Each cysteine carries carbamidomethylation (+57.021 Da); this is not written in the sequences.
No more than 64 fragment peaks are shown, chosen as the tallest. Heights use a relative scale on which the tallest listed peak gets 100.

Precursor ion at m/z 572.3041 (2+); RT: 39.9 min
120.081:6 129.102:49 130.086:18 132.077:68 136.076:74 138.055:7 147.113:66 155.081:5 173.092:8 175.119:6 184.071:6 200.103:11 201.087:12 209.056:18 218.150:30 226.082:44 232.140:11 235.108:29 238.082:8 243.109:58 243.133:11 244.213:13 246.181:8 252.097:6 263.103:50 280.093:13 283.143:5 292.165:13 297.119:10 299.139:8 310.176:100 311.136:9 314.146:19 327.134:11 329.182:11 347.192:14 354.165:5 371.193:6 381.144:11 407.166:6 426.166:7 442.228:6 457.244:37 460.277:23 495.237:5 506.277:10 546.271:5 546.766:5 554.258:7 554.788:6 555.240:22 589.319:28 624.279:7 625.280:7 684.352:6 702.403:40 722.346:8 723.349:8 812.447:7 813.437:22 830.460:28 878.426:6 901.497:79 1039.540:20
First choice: NQAQLELEAK
Match confidence: 0.99
PTMs: none
Formula: C48H82N14O18
Monoisotopic mass: 1142.5932 Da
Precursor error: +0.4 ppm
Share of listed intensity explained: 48%
Backbone bonds with an ion: 8 of 9
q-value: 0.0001
Protein match: Cortexillin, putative (EHI_104560, B1N341)
Protein's organism: Entamoeba histolytica
Neutral mass: 1142.594 Da
Peak assignments: 147.113: y1; 218.150: y2; 347.192: y3; 460.277: y4; 589.319: y5; 702.403: y6; 830.460: y7; 901.497: y8; 243.109: b2; 314.146: b3; 129.102: y1-18; 130.086: y1-17; 329.182: y3-18; 812.447: y7-18; 813.437: y7-17; 506.277: y9-18^2; 226.082: b2-17; 297.119: b3-17; 173.092: internal EA-28; 200.103: internal QA; 201.087: internal EA; 243.133: internal LE; 371.193: internal QLE; 442.228: internal AQLE

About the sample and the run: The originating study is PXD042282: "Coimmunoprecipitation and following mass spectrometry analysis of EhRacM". Organism: Entamoeba histolytica HM-1:IMSS. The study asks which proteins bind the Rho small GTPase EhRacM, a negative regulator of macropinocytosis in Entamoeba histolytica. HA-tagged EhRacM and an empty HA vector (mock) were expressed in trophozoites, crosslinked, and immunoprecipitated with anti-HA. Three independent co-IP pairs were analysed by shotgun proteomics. The sample: strain: HM-1:IMSS; material: trophozoites; genotype: empty vector (pEhEx-HA mock); treatment: DSP crosslinking; medium: BIS medium; extract: anti-HA co-immunoprecipitation eluate. The peptides come from proteins digested with trypsin. Measured on Orbitrap Fusion Lumos.